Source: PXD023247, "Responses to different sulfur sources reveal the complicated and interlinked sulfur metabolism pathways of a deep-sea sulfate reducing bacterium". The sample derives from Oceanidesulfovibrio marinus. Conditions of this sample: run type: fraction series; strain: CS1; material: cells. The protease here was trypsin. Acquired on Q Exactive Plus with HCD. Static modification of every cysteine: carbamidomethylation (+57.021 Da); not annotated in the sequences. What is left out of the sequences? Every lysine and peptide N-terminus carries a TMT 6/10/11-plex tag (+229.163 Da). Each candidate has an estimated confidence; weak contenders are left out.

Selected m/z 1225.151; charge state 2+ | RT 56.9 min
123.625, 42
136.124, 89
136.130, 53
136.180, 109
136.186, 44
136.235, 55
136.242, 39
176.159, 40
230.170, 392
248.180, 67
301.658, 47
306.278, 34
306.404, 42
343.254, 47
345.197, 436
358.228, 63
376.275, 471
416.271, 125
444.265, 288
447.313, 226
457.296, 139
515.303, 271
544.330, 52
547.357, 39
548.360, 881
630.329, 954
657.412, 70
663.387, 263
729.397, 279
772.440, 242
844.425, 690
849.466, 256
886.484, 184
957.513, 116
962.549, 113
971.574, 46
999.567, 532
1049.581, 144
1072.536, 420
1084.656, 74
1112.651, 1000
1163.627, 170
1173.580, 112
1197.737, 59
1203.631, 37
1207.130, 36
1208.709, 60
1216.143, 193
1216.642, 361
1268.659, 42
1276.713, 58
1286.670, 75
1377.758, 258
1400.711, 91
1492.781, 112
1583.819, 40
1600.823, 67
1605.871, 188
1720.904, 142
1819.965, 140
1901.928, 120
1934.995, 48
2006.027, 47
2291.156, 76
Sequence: DVADVDLDTLNSLWDTAK
Reliability: 99%
Mods: only the fixed ones; Elemental formula: C102[13C]8H175N23[15N]2O37; Theoretical neutral mass: 2448.2790 Da; Intensity explained: 71%; Bonds covered: 17 of 17
Identified fragments:
123.625, 42 [n/a]
136.124, 89 [n/a]
136.130, 53 [n/a]
136.180, 109 [n/a]
136.186, 44 [n/a]
136.235, 55 [n/a]
136.242, 39 [n/a]
176.159, 40 [n/a]
230.170, 392 [whole tag]
248.180, 67 [n/a]
301.658, 47 [n/a]
306.278, 34 [n/a]
306.404, 42 [n/a]
343.254, 47 [n/a]
345.197, 436 [b_1]
358.228, 63 [n/a]
376.275, 471 [y_1]
416.271, 125 [a_2]
444.265, 288 [b_2]
447.313, 226 [y_2]
457.296, 139 [n/a]
515.303, 271 [b_3]
544.330, 52 [n/a]
547.357, 39 [n/a]
548.360, 881 [y_3]
630.329, 954 [b_4]
657.412, 70 [n/a]
663.387, 263 [y_4]
729.397, 279 [b_5]
772.440, 242 [n/a]
844.425, 690 [b_6]
849.466, 256 [y_5]
886.484, 184 [n/a]
957.513, 116 [b_7]
962.549, 113 [y_6]
971.574, 46 [n/a]
999.567, 532 [n/a]
1049.581, 144 [y_7]
1072.536, 420 [b_8]
1084.656, 74 [n/a]
1112.651, 1000 [n/a]
1163.627, 170 [y_8]
1173.580, 112 [b_9]
1197.737, 59 [n/a]
1203.631, 37 [n/a]
1207.130, 36 [n/a]
1208.709, 60 [n/a]
1216.143, 193 [precursor-H2O²⁺]
1216.642, 361 [precursor-NH3²⁺]
1268.659, 42 [b_10-H2O]
1276.713, 58 [y_9]
1286.670, 75 [b_10]
1377.758, 258 [y_10]
1400.711, 91 [b_11]
1492.781, 112 [y_11]
1583.819, 40 [n/a]
1600.823, 67 [b_13]
1605.871, 188 [y_12]
1720.904, 142 [y_13]
1819.965, 140 [y_14]
1901.928, 120 [b_15]
1934.995, 48 [y_15]
2006.027, 47 [y_16]
2291.156, 76 [n/a]